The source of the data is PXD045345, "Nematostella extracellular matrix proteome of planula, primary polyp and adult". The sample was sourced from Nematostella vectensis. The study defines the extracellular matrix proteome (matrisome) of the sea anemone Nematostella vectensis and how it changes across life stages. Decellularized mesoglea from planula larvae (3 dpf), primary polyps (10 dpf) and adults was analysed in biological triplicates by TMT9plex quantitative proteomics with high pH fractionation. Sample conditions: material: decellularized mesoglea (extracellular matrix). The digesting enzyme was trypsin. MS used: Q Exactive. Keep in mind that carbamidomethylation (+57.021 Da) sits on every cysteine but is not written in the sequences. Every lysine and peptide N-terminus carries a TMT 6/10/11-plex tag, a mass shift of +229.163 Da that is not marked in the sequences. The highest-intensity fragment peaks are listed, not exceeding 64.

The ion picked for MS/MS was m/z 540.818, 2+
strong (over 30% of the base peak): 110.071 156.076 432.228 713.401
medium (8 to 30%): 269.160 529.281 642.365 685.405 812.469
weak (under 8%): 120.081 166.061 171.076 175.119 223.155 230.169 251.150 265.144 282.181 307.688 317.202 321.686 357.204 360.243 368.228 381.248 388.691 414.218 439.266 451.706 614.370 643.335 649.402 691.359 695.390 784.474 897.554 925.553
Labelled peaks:
y1	156.076
b5	713.401
H immonium	110.071
b2	432.228
b6	812.469
y2	269.160
b4	642.365
b3	529.281
a5	685.405
a4	614.370
a6	784.474
y2-18	251.150
whole tag	230.169
b7	925.553
internal PIA	282.181
b1	317.202
b2-18	414.218
internal PIAV	381.248
y4	439.266
y6	649.402
y3	368.228
a7	897.554
b5-18	695.390
Match: SDPIAVLH
Certainty: near certain, 99%
Modified residues: only the fixed ones | Elemental formula: C46[13C]4H82N11[15N]O14 | Monoisotopic mass: 1079.6178 Da | Backbone bonds with an ion: 7 of 7 | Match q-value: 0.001 | Source protein: Copine-3 (NEMVEDRAFT_v1g168144, A7S9X6) | Protein positions: 26-33 | Protein's organism: Nematostella vectensis | Peptide ends: one end was not made by the enzyme | Residues the ladder does not order: none